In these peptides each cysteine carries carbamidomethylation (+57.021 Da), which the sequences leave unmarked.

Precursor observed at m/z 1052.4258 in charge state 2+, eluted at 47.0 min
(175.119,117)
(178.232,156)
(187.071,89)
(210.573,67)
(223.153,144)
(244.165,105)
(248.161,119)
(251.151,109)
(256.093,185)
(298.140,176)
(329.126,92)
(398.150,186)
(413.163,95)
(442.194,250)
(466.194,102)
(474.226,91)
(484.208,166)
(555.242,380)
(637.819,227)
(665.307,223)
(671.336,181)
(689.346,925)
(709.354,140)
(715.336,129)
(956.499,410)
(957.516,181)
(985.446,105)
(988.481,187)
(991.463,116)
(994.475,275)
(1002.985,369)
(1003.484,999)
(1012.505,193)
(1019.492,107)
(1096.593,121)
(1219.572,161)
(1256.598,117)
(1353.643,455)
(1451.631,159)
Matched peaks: 248.16 -> y2 +TK, 689.35 -> y6, 956.50 -> y9 +PGL, 1451.63 -> y13, 187.07 -> b2 +AD, 474.23 -> y4-NH3, 671.34 -> y6-H2O, 1256.60 -> y12-H3PO4, 1353.64 -> y13-H3PO4, 256.09 -> b3-H3PO4, 484.21 -> b5-H3PO4, 555.24 -> b6-H3PO4, 329.13 -> internal-APC, 442.19 -> internal-PTQD
Candidate: ADS(ph)LDAPCAS(ph)PGLPTQDTK - 90%
PTMs: phosphorylation on S3 and phosphorylation on S10
Molecular formula: C80H132N22O38P2S
Calculated monoisotopic mass: 2102.8269 Da
Error: +4.8 ppm
Explained intensity: 43%
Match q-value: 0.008
Order not shown by the fragments: A1-D2, S3-A6, P7-S10, P11-L13, P14-D17, T18-K19

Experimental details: The sample was sourced from Mus musculus. Conditions of this sample: strain: C57; material: sensorimotor cortex homogenate; treatment: monomeric alpha-synuclein (control); time: 3 months post-injection; extract: phosphopeptide enrichment (PolyMAC). enzyme=trypsin. How were the spectra acquired? On Orbitrap Fusion Lumos, using HCD.